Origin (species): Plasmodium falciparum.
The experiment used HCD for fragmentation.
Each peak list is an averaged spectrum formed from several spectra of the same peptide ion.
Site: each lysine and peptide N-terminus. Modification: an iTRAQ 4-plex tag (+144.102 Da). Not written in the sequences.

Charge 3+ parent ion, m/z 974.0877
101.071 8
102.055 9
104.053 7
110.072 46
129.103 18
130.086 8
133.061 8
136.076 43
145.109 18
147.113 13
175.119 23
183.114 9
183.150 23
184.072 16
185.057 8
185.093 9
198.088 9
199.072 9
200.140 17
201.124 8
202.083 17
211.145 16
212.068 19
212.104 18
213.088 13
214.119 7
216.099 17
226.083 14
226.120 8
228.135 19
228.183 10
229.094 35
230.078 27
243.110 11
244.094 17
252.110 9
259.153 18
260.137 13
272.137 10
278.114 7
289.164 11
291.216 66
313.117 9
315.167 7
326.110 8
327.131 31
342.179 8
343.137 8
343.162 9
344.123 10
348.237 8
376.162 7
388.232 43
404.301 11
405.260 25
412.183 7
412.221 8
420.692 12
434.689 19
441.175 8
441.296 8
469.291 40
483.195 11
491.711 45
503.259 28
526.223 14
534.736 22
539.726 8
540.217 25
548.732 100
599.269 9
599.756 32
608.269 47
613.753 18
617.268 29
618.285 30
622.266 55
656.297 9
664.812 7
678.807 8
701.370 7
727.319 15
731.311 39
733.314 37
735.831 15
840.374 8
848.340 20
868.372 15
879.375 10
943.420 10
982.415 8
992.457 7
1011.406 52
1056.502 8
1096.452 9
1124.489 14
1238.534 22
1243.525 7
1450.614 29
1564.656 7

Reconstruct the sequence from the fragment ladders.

Precursor neutral mass is 2919.241 Da (m/z 974.0877, charge state 3+).

The y ladder begins at 19.018 (water plus a proton) and is read from the C-terminus:
y1 175.119: +156.101 = R
y2 289.164: +114.045 = N
y3 388.232: +99.068 = V
y4 503.259: +115.027 = D
y5 618.285: +115.026 = D
y6 733.314: +115.029 = D
y7 848.340: +115.026 = D
y8 1011.406: +163.066 = Y
y9 1124.489: +113.083 = L/I
y10 1238.534: +114.045 = N
y12 1450.614: +212.080 = a gap, perhaps D + P
y13 1564.656: +114.042 = N
From the final y ion to the full peptide (MH+): 1355.59 = residues not identified by this step

The b ions, taken from the N-terminus, build up from a proton (1.007):
b1 260.137: +259.130 = D with the terminal +144.10
b? 617.268: +357.131 = residues not identified by this step
b? 731.311: +114.043 = N
b? 868.372: +137.061 = H
b? 982.415: +114.043 = N
b? 1096.452: +114.037 = N
b? 1243.525: +147.073 = F

Across the two ladders, b 1243.525 to the complement of y 1564.656: 113.07 = L/I

Result: D<gap 357.131>NHNNFLN<gap 212.080>NLYDDDDVNR, incomplete where a mass is shown. I and L are not distinguished.

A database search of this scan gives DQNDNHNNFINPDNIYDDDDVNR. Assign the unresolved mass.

QND weighs 357.128, for the gap of 357.131.
PD weighs 212.080, for the gap of 212.080.
The whole peptide comes to 2919.241 Da, against 2919.241 measured.

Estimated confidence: secure
Peak identities:
- y1 +R, 175.12
- y2 +N, 289.16
- y3 +V, 388.23
- y4 +D, 503.26
- y5 +D, 618.29
- y6 +D, 733.31
- y7 +D, 848.34
- y8 +Y, 1011.41
- y9 +I, 1124.49
- y10 +N, 1238.53
- y12 +PD, 1450.61
- y13 +N, 1564.66
- b1 +D, 260.14
- b4 +QND, 617.27
- b5 +N, 731.31
- b6 +H, 868.37
- b6 2+, 434.69
- b7 +N, 982.42
- b7 2+, 491.71
- b8 +N, 1096.45
- b8 2+, 548.73
- b9 +F, 1243.53
- b9 2+, 622.27
- b10 2+ +I, 678.81
- b11 2+ +N, 735.83
- y2-NH3, 272.14
- b7-NH3 2+, 483.20
- b8-H2O 2+, 539.73
- b8-NH3 2+, 540.22
- b9-NH3 2+, 613.75
- b11-NH3 2+, 727.32
- a6, 840.37
- internal PD-CO, 185.09
- internal IN-CO, 200.14
- internal ND-CO, 202.08
- internal NP, 212.10
- internal PD, 213.09
- internal VN, 214.12
- internal IN, 228.14
- internal NN, 229.09
- internal ND, 230.08
- internal QN, 243.11
- internal NH, 252.11
- internal NPD, 327.13
- internal DNI, 343.16
- internal NDN, 344.12
- internal NNF, 376.16
- internal NPDN, 441.18
- imm Q, 101.07
- imm H, 110.07
- imm Y, 136.08
- cleaved tag, 145.11